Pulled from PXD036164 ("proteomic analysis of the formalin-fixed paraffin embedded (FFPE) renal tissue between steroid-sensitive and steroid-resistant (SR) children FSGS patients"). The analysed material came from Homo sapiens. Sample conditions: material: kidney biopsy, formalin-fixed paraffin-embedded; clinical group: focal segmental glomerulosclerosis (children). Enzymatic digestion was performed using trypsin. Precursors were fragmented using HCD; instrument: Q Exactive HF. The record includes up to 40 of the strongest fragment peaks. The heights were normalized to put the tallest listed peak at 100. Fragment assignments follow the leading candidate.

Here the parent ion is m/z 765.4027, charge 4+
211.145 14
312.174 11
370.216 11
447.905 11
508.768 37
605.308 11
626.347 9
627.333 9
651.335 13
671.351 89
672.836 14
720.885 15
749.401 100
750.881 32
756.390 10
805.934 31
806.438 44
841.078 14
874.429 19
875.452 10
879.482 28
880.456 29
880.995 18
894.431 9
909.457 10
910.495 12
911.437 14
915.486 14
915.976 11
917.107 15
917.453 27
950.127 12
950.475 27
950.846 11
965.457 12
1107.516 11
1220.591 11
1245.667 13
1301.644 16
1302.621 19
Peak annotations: 915.486 [y9], 508.768 [y10 2+ +T], 671.351 [y13 2+ +PLD], 447.905 [y13 3+], 720.885 [y14 2+ +V], 749.401 [y15 2+ +G], 805.934 [y16 2+ +I], 879.482 [y17 2+ +F], 874.429 [y26 3+], 917.107 [y27 3+ +Q], 950.127 [y28 3+ +V], 211.145 [b2 +LP], 626.347 [b6], 909.457 [b9 +PEG], 1301.644 [b13], 1302.621 [y26-NH3 2+], 806.438 [y16 2+ isotope]
Best hit: LPVQTSPEGLDAAFIGVPLDTGTSNRPGAR and a sodium ion in place of a proton (+21.982 Da), position not fixed by the fragments - weak